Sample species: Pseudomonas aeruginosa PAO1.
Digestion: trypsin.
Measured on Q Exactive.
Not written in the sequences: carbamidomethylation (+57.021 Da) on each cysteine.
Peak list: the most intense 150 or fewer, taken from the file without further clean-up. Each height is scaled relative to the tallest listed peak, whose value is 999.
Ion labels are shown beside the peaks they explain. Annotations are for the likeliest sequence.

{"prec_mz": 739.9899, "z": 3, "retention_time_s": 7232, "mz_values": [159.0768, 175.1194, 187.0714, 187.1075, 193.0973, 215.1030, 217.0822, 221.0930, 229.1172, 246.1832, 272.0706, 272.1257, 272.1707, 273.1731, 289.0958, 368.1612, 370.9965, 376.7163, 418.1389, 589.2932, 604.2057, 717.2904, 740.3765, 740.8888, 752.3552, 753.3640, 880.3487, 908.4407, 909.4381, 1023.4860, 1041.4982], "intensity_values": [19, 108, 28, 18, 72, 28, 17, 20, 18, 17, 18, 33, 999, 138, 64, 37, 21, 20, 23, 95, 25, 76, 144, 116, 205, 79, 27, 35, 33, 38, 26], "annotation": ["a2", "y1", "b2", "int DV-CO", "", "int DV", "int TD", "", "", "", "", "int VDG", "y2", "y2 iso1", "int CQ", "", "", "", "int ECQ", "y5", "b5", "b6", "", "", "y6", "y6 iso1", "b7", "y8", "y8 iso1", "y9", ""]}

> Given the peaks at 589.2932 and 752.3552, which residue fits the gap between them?
Here the gap is 163.0620, a match for tyrosine (Y) with its residue mass of 163.0633.

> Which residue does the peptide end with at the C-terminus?
R, arginine.

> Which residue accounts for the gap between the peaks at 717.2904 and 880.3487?
Between the peaks lies a gap of 163.0583, matching tyrosine (Y), for which the residue mass is 163.0633.

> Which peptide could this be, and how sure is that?
ADECQIYTDVDGVYTTDPR
ID confidence: 99%

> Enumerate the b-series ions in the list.
b2, b5, b6 and b7.

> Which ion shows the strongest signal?
What appears at m/z 272.1707 is y2, namely the last 2 residues (PR), charge 1+.

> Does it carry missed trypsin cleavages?
Missed cleavages: none.

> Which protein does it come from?
Aspartokinase (lysC, O69077), residues 166 to 184.